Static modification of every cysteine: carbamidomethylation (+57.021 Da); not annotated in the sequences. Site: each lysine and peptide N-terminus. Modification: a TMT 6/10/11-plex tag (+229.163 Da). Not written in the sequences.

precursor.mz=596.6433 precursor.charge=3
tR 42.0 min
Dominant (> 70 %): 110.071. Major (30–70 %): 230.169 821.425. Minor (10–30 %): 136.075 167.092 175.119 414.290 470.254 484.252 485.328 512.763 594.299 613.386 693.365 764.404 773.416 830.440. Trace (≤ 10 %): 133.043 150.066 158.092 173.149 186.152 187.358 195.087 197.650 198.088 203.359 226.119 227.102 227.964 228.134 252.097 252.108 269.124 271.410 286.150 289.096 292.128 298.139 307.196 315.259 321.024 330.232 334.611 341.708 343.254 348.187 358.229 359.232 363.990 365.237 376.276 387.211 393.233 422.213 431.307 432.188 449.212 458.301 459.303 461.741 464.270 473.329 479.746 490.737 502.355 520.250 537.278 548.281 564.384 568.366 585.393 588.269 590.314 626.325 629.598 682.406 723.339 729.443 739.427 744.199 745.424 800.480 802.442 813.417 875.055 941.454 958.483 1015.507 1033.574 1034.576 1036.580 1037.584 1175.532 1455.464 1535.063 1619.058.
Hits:
* IAAQCGHGAVGAYQR - 99%
Modifications: only the fixed ones
Molecular formula: C73[13C]4H123N24[15N]O22S
Matched intensity: 71%
Cleavages seen: 12 of 14
Protein: Probable peptidyl-tRNA hydrolase 2 (CG1307, O97067)
Residues: 89-103
Taxon: Drosophila melanogaster
Neutral mass: 1786.908 Da
Order taken from the database: A12-Q14
Assigned peaks: y1 (175.119), y4 (537.278), y5 (594.299), y6 (693.365), y7 (764.404), y8 (821.425), y9 (958.483), y9^2 (479.746), y10 (1015.507), y11 (1175.532), y11^2 (588.269), y14^2 (723.339), b1 (343.254), b2 (414.290), b3 (485.328), b4 (613.386), b5 (773.416), b6 (830.440), b7^2 (484.252), b8^2 (512.763), b9^2 (548.281), b11^2 (626.325), y1-NH3 (158.092), y2-NH3 (286.150), y3-NH3 (449.212), y4-NH3 (520.250), y9-NH3 (941.454), b6-NH3 (813.417), a1 (315.259), a4 (585.393), a5 (745.424), a6 (802.442), internal GH-CO (167.092), internal GH (195.087), internal GAV (228.134), internal GHG (252.108), internal QC (289.096), internal YQ (292.128), imm. H (110.071), imm. C(cam) (133.043), imm. Y (136.075), tag ion (230.169)

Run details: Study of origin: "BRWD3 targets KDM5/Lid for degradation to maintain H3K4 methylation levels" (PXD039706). Species of origin: Drosophila melanogaster. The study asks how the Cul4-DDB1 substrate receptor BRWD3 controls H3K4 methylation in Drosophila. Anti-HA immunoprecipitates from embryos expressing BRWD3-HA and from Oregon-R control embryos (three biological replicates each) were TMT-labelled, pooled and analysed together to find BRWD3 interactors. Sample conditions: material: embryos; time: 18-24 h after egg laying; extract: anti-HA immunoprecipitation; mixed conditions: BRWD3-HA IP and Oregon-R control IP, 3 replicates each. The enzyme used for digestion was trypsin. Instrument = Orbitrap Fusion; fragmentation = HCD.